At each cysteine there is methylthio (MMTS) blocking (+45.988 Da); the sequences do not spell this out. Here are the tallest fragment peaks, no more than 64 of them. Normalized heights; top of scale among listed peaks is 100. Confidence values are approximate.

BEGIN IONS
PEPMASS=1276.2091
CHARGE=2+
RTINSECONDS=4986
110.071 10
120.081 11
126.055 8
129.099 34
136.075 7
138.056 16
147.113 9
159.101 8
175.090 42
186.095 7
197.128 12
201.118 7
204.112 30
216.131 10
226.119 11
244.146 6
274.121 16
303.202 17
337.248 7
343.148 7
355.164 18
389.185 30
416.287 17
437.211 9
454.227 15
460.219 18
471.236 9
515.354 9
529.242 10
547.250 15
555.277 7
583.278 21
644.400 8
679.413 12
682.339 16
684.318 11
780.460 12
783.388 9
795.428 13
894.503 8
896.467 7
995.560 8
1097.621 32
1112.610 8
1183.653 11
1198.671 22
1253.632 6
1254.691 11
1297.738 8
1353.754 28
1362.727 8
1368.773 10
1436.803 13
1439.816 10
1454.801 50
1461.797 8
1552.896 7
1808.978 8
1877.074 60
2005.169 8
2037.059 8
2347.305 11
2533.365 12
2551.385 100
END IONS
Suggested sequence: SVW(ox)ASKPGGLLAAVTPQEVEVLVGK [favoured, 75%]
Matched peaks: 147.11 [y1], 226.12 [internal PQ], 274.12 [internal W(ox)A], 303.20 [y3], 355.16 [internal PQE], 389.19 [b3], 416.29 [y4], 454.23 [internal PQEV], 460.22 [b4], 515.35 [y5], 529.24 [b5-H2O], 547.25 [b5], 644.40 [y6], 682.34 [internal PQEVEV], 896.47 [b18-NH3++], 1097.62 [y10], 1112.61 [b11], 1183.65 [b12], 1198.67 [y11], 1254.69 [b13], 1297.74 [y12], 1353.75 [b14], 1368.77 [y13], 1439.82 [y14], 1454.80 [b15], 1552.90 [y15], 1877.07 [y19], 2005.17 [y20], 2037.06 [b20], 2347.31 [y23-H2O]

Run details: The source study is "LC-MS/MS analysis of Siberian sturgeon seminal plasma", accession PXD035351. Species sampled: Acipenser baerii. Experimental condition: material: seminal plasma; treatment: LH-RH injection. Enzyme: trypsin. MS used: Orbitrap Exploris 480.